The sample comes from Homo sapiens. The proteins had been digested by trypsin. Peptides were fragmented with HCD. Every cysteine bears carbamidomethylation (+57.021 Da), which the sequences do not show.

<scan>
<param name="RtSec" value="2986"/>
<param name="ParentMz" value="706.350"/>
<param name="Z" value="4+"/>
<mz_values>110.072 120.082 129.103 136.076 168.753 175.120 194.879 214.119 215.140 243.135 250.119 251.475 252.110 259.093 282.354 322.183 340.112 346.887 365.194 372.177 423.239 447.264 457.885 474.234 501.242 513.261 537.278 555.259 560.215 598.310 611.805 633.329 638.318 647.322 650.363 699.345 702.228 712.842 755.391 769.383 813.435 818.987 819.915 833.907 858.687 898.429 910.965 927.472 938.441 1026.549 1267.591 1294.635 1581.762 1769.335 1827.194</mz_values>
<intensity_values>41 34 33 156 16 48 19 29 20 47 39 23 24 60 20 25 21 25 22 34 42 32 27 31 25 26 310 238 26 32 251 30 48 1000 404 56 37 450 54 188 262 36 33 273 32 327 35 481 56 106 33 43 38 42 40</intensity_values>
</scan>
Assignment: HNIQTHTNYLAMLEEVNYINTFR via the M+1 peak
Assignment confidence: 0.90
PTMs: none | Monoisotopic mass: 2820.3653 Da | Matched intensity: 86% | Bond coverage: 16 of 22 | Protein match: G1/S-specific cyclin-E2 (CCNE2, O96020) | Protein positions: 355-377 | Protein's organism: Homo sapiens | Precursor neutral mass: 2821.371 Da (M+1 peak) | Residues the ladder does not order: H1-N2, Q4-Y9
Interpreted peaks:
110.07	imm H
120.08	imm F
136.08	imm Y
175.12	y(1)
214.12	internal VN
215.14	internal LE-CO
243.14	internal LE
252.11	b(2)
259.09	internal EE
322.18	y(2)
365.19	b(3)
372.18	internal LEE
423.24	y(3)
513.26	b(13)^3
537.28	y(4)
555.26	b(9)^2
611.81	b(10)^2
633.33	y(5)-NH3
638.32	b(11)-H2O^2
647.32	b(11)^2
650.36	y(5)
712.84	b(12)^2
769.38	b(13)^2
813.44	y(6)
833.91	b(14)^2
898.43	b(15)^2
927.47	y(7)
1026.55	y(8)
1267.59	y(10)-NH3
1581.76	y(13)-H2O